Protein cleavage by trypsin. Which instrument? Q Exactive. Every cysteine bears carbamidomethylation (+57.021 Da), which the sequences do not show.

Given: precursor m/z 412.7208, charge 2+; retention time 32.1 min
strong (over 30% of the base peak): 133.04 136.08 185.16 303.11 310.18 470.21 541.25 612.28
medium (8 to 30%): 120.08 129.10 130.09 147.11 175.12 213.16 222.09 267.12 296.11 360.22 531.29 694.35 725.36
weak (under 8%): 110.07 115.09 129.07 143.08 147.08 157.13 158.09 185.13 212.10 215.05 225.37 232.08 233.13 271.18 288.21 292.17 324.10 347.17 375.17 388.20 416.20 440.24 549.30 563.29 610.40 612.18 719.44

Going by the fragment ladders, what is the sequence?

Precursor record: m/z 412.7208 | charge 2+ | neutral mass 823.427 Da.

Here is the y series, read from the C-terminus and starting from water plus a proton (19.018):
y1 147.11: +128.09 = K
y2 310.18: +163.07 = Y
y3 470.21: +160.03 = C(+57.02)
y4 541.25: +71.04 = A
y5 612.28: +71.03 = A
y6 725.36: +113.08 = L/I
What is left from the last y ion to MH+: 99.07 = V

VLAACYK, calculated mass 823.426 Da, is the peptide that was matched. The ladders do not distinguish L from I.

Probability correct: 0.99
Fragment annotation:
147.11  y1 +K
310.18  y2 +Y
470.21  y3 +C
541.25  y4 +A
612.28  y5 +A
725.36  y6 +L
213.16  b2 +VL
129.10  y1-18
130.09  y1-17
292.17  y2-18
185.16  a2
115.09  internal AA-28
143.08  internal AA
157.13  internal LA-28
185.13  internal LA
232.08  internal AC
296.11  internal CY-28
303.11  internal AAC
324.10  internal CY
416.20  internal LAAC
133.04  Imm-C(cam)
136.08  Imm-Y